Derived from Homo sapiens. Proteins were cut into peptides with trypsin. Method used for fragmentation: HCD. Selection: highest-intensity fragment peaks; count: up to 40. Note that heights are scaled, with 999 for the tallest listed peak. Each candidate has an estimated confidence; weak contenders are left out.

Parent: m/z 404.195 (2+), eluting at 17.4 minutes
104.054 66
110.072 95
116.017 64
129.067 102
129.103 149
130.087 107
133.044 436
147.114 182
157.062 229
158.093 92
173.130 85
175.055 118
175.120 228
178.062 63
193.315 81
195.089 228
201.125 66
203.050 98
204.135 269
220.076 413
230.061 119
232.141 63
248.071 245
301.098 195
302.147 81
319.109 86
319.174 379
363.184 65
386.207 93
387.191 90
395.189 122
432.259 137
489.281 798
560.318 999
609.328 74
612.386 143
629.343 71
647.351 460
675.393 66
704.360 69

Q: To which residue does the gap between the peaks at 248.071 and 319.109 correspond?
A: The gap equals 71.038 and corresponds to alanine (A), which has a residue mass of 71.037.

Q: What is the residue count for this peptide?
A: 8 residues.

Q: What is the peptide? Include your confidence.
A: C[+57.0215]SAGISGR (99%)

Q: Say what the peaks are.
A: 175.120 (y1 +R) | 232.141 (y2 +G) | 319.174 (y3 +S) | 432.259 (y4 +I) | 489.281 (y5 +G) | 560.318 (y6 +A) | 647.351 (y7 +S) | 248.071 (b2 +C[+57.0215]S) | 319.109 (b3 +A) | 158.093 (y1-NH3) | 302.147 (y3-NH3) | 629.343 (y7-H2O) | 230.061 (b2-H2O) | 301.098 (b3-H2O) | 133.044 (a1) | 220.076 (a2) | 395.189 (precursor-H2O^2) | 129.067 (int. AG) | 173.130 (int. IS-CO) | 201.125 (int. IS)

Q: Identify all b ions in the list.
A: b2 and b3.

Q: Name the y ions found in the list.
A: y1, y2, y3, y4, y5, y6 and y7.